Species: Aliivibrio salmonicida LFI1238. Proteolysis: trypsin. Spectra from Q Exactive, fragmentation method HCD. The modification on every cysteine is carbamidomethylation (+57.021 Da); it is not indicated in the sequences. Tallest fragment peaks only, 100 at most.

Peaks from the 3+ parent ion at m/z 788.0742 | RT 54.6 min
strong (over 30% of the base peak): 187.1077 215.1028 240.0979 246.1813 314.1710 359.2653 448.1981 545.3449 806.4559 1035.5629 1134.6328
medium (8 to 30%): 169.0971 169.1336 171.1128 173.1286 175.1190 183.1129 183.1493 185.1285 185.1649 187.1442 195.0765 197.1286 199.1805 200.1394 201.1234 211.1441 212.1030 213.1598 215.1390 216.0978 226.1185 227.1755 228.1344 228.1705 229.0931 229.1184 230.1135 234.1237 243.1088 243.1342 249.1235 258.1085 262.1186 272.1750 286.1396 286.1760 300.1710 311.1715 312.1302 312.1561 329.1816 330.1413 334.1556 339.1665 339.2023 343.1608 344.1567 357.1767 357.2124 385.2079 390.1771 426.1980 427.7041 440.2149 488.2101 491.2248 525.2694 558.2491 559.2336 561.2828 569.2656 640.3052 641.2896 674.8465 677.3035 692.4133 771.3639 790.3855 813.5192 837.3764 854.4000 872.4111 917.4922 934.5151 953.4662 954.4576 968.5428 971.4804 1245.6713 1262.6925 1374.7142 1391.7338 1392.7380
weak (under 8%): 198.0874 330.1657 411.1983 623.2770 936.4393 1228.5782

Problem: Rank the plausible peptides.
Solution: VDVAGTNNTVEQVTQNFWIVK (prob. 99%)

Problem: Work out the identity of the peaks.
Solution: y2 = 246.1813, y3 = 359.2653, y4 = 545.3449, y5 = 692.4133, y6 = 806.4559, y7 = 934.5151, y8 = 1035.5629, y9 = 1134.6328, y10 = 1262.6925, y11 = 1391.7338, b2 = 215.1028, b3 = 314.1710, b4 = 385.2079, b8 = 771.3639, b9 = 872.4111, b10 = 971.4804, b12 = 1228.5782, y2-H2O = 228.1705, y7-NH3 = 917.4922, y10-NH3 = 1245.6713, y11-NH3 = 1374.7142, b6-H2O = 525.2694, b9-H2O = 854.4000, b10-H2O = 953.4662, b10-NH3 = 954.4576, a2 = 187.1077, a3 = 286.1760, a4 = 357.2124, internal-VA = 171.1128, internal-TV-CO = 173.1286, internal-TV-H2O = 183.1129, internal-IV-CO = 185.1649, internal-TN-H2O = 198.0874, internal-QV-CO = 200.1394, internal-TV = 201.1234, internal-TQ-H2O = 212.1030, internal-IV = 213.1598, internal-TN = 216.0978, internal-QV = 228.1344, internal-NN = 229.0931, internal-VE = 229.1184, internal-TQ = 230.1135, internal-NF-CO = 234.1237, internal-EQ-H2O = 240.0979, internal-QN = 243.1088, internal-EQ = 258.1085, internal-NF = 262.1186, internal-WI-CO = 272.1750, internal-DVA = 286.1396, internal-WI = 300.1710, internal-QVT-H2O = 311.1715, internal-TNN-H2O = 312.1302, internal-TVE-H2O = 312.1561, internal-QVT = 329.1816, internal-TNN = 330.1413, internal-TVE = 330.1657, internal-FW = 334.1556, internal-VEQ-H2O = 339.1665, internal-DVAG = 343.1608, internal-TQN = 344.1567, internal-VEQ = 357.1767, internal-QNF = 390.1771, internal-NFW = 448.1981, internal-TQNF = 491.2248, internal-NFWI = 561.2828, y11 iso1 = 1392.7380

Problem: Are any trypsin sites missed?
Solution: Count: 0.

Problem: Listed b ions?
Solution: b2, b3, b4, b8, b9, b10 and b12.